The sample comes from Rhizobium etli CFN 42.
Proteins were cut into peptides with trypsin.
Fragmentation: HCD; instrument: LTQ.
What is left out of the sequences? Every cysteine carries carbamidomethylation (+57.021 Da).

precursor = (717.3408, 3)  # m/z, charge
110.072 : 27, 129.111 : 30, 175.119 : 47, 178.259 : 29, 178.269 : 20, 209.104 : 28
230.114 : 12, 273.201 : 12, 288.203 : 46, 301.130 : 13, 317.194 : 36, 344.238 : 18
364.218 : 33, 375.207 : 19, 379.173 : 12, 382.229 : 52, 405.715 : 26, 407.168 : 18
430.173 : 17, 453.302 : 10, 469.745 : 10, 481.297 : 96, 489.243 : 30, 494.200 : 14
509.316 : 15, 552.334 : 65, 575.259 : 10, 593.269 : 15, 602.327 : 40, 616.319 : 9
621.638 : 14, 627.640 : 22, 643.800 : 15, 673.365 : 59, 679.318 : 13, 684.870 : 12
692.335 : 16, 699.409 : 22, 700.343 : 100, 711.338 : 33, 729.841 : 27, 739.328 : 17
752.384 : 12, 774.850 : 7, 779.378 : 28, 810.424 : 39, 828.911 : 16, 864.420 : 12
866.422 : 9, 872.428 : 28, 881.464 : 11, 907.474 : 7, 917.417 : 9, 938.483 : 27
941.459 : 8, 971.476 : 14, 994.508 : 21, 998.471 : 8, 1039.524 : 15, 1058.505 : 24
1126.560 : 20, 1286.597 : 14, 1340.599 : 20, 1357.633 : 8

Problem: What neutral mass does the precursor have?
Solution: The expression (m/z − 1.00728) × 3 evaluates to 2149.001 Da.

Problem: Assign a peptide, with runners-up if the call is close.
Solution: GPN[Deamidated]HSVVTACSTGAHAIGDAAR
Estimated confidence: 0.95

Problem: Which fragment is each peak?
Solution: imm H 110.072; y_1 175.119; internal AH 209.104; internal TGA 230.114; y_3 317.194; a_4 379.173; y_8^2 405.715; b_4 407.168; y_10^2 469.745; y_5 489.243; b_5 494.200; b_6-H2O 575.259; b_6 593.269; y_6 602.327; y_19^3 627.640; y_13^2 643.800; y_7 673.365; y_14^2 679.318; b_7 692.335; precursor-H2O^3 711.338; y_15^2 729.841; b_15^2 739.328; b_16^2 774.850; y_16^2 779.378; y_8 810.424; y_17^2 828.911; b_9 864.420; y_18^2 872.428; y_9 881.464; b_19^2 917.417; y_10 938.483; y_20^2 998.471; y_11 1039.524; y_12 1126.560; y_13 1286.597; b_14 1340.599; y_14 1357.633